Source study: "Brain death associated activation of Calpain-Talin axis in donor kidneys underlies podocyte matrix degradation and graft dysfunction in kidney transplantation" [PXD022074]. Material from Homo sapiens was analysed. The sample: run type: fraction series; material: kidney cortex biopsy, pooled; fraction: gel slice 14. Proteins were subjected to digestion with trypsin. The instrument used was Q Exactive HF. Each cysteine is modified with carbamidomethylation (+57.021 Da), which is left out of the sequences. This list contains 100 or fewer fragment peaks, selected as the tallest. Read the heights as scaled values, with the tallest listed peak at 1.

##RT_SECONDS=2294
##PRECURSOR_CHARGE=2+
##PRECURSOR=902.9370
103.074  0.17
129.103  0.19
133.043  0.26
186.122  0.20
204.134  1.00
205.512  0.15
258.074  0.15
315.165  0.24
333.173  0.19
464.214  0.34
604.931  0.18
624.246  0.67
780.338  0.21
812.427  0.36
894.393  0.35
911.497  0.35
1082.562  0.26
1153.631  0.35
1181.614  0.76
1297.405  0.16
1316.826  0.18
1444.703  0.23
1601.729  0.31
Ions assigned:
* 204.134 = y2 +GK
* 333.173 = y3 +E
* 464.214 = y4 +M
* 624.246 = y5 +C
* 780.338 = y7 +GV
* 894.393 = y8 +N
* 812.427 = b7
* 911.497 = b8 +V
* 1082.562 = b10 +NG
* 1181.614 = b11 +V
* 1601.729 = b14 +CME
* 129.103 = y1-H2O
* 315.165 = y3-H2O
* 1153.631 = a11
* 133.043 = Imm-C(cam)
Ranked matches:
1. AQDRIVEVNGVCMEGK [high, 99%]
Calculated mass: 1803.8608 Da
Cleavages seen: 8 of 15
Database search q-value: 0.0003
Neutral mass: 1803.859 Da
Stretches of unproven order: A1-E7, G15-K16